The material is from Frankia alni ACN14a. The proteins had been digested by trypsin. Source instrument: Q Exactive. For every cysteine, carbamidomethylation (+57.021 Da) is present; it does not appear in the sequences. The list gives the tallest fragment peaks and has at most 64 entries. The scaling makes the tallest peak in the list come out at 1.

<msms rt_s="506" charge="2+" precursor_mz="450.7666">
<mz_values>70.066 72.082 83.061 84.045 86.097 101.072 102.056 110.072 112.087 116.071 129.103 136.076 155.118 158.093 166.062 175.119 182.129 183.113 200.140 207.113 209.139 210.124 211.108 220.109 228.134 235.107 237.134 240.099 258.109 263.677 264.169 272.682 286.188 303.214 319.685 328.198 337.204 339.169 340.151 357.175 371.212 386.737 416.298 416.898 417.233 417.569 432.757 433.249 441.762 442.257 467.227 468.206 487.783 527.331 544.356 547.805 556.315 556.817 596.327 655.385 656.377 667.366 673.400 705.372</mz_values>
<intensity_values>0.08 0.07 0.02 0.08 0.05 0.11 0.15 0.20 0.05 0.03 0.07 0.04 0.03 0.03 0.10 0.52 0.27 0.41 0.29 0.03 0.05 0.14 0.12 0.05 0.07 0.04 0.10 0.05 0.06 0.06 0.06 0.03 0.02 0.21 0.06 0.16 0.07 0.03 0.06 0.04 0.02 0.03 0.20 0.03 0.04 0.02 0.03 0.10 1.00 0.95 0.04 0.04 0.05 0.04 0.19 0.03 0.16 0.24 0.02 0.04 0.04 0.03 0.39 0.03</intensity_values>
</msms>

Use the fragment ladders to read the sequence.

The precursor has m/z 450.7666 and charge 2+, which gives a neutral mass of 899.519 Da.

With water plus a proton (19.018) as the starting point, the y ladder from the C-terminus reads:
y1 175.119: +156.101 = R
y2 303.214: +128.095 = K
y3 416.298: +113.084 = L/I
y4 544.356: +128.058 = Q
y5 673.400: +129.044 = E
Mass difference, last y ion to MH+: 227.13 = tentatively A + R, or L/I + N, or Q + V, order unknown

b ladder from the N-terminus, baseline proton = 1.007:
b2 228.134: +227.127 = tentatively A + R, or L/I + N, or Q + V, order unknown
b3 357.175: +129.041 = E

Putting the steps together: [gap 227.127]EQLKR. This is not a full sequence. Leu and Ile weigh the same, so both are written L.

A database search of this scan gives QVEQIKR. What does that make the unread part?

227.127 = QV (calculated 227.127)
Whole peptide: calculated 899.519 Da, measured 899.519.

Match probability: 0.99
Peak labels: {"y1": 175.119, "y2": 303.214, "y3": 416.298, "y4": 544.356, "y4²⁺": 272.682, "y5": 673.400, "y5²⁺": 337.204, "y6²⁺": 386.737, "b2": 228.134, "b3": 357.175, "y1-NH3": 158.093, "y2-NH3": 286.188, "y4-NH3": 527.331, "y4-NH3²⁺": 264.169, "y5-H2O": 655.385, "y5-NH3": 656.377, "y5-H2O²⁺": 328.198, "b2-H2O": 210.124, "b2-NH3": 211.108, "b3-H2O": 339.169, "b3-NH3": 340.151, "b4-H2O": 467.227, "b4-NH3": 468.206, "a1": 101.072, "a2": 200.140, "prec-H2O²⁺": 441.762, "prec-NH3²⁺": 442.257, "int(EQ-H2O)": 240.099, "int(EQ)": 258.109, "V immonium": 72.082, "E-H2O immonium": 84.045, "L/I immonium": 86.097, "E immonium": 102.056, "R-NH3 immonium": 112.087}